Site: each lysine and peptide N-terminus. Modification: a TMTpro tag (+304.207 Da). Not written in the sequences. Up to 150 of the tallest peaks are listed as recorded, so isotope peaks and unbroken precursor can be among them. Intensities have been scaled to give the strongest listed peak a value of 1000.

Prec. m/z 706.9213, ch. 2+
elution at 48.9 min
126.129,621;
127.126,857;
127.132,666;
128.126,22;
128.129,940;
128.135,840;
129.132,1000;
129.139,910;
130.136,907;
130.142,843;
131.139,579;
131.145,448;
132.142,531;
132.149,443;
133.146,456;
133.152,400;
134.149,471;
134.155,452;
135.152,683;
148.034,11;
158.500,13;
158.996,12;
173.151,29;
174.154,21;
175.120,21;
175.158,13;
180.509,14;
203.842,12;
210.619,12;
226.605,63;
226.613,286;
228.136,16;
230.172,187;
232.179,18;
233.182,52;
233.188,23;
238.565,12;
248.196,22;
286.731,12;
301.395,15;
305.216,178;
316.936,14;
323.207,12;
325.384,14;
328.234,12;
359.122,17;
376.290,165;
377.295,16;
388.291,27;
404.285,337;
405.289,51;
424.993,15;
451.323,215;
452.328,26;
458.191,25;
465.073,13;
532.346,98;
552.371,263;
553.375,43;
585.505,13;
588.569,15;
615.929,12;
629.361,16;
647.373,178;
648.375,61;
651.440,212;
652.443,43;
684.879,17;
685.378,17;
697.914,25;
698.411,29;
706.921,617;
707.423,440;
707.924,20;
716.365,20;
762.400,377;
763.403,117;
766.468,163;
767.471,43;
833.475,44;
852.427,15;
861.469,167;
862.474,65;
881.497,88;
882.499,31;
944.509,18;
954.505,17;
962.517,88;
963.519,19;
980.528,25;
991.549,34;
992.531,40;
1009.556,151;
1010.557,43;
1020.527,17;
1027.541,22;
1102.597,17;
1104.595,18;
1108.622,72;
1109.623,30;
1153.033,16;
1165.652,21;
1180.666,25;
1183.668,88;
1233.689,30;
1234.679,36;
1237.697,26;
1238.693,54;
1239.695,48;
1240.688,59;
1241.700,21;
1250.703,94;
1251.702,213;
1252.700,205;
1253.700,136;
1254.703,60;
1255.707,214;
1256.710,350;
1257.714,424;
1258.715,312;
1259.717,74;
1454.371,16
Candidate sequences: {"VQDDVTK": "99%"}
Elemental formula: C49[13C]14H107N11[15N]4O20; Error: +8.0 ppm; Intensity explained: 81%; Bonds covered: 6 of 6; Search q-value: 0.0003; Organism: Mus musculus; Measured neutral mass: 1411.828 Da
Labelled peaks: 129.132: reporter | 128.129: reporter | 129.139: reporter | 130.136: reporter | 127.126: reporter | 130.142: reporter | 128.135: reporter | 135.152: reporter | 127.132: reporter | 126.129: reporter | 706.921: p 2+ | 131.139: reporter | 132.142: reporter | 134.149: reporter | 133.146: reporter | 134.155: reporter | 131.145: reporter | 132.149: reporter | 707.423: p 2+ isotope | 133.152: reporter | 762.400: b4 | 404.285: b1 | 552.371: y2 | 451.323: y1 | 651.440: y3 | 305.216: intact tag | 647.373: b3 | 861.469: b5 | 376.290: a1 | 766.468: y4 | 1009.556: y6 | 763.403: b4 isotope | 532.346: b2 | 881.497: y5 | 962.517: b6 | 862.474: b5 isotope | 648.375: b3 isotope | 405.289: b1 isotope | 833.475: a5 | 767.471: y4 isotope | 1010.557: y6 isotope | 652.443: y3 isotope | 553.375: y2 isotope | 992.531: y6-NH3 | 991.549: y6-H2O | 882.499: y5 isotope | 698.411: p-NH3 2+ | 452.328: y1 isotope | 458.191: int. QDDV | 697.914: p-H2O 2+ | 128.126: reporter | 707.924: p 2+ 2nd isotope | 963.519: b6 isotope | 944.509: b6-H2O | 359.122: int. QDD | 629.361: b3-H2O | 377.295: a1 isotope

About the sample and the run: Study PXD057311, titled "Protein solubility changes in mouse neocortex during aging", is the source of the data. organism=Mus musculus. Conditions of this sample: run type: fraction series; material: neocortex; fraction: basic pH fraction 54. The protease used was trypsin. Fragmentation was carried out by HCD, with Orbitrap Exploris 480 as the instrument.